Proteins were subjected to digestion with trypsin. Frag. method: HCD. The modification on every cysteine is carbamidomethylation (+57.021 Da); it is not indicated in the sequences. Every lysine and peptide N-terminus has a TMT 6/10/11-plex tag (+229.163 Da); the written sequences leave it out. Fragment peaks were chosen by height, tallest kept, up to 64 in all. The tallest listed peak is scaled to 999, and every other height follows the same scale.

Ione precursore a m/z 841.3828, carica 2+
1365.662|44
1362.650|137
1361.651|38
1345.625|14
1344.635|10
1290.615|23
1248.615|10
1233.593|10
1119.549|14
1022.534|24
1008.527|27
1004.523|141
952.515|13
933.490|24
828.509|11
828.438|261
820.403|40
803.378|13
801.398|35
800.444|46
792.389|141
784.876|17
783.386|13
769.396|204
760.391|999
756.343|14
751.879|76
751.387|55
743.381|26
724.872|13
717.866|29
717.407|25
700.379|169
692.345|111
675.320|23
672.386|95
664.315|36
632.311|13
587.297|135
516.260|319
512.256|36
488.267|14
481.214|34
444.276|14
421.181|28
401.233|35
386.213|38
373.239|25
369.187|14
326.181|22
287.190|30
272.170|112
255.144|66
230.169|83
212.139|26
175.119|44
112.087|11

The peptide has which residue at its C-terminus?
Residue: arginine (R).

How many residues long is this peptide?
It has 13 residues.

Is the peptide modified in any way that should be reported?
Yes. What should be reported: oxidation on M8 and phosphorylation on S10.

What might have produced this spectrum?
GNDAIQPM(+15.99)GS(+79.97)NPR - high

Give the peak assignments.
175.119  y1
272.170  y2
386.213  y3
287.190  b1
401.233  b2
516.260  b3
587.297  b4
700.379  b5
828.438  b6
255.144  y2-NH3
369.187  y3-NH3
512.256  y5-H3PO4
756.343  y7-H3PO4
1008.527  b8-CH4SO
373.239  a2
488.267  a3
672.386  a5
800.444  a6
792.389  prec-H3PO4^2+
112.087  imm R-NH3
230.169  whole tag

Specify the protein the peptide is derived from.
Uncharacterized protein (CHLRE_17g723950v5, A0A2K3CQJ3), residues 559 to 571.

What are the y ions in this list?
y1, y2 and y3.

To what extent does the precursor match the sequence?
We calculate m/z 841.3820, so the error is +1.0 ppm.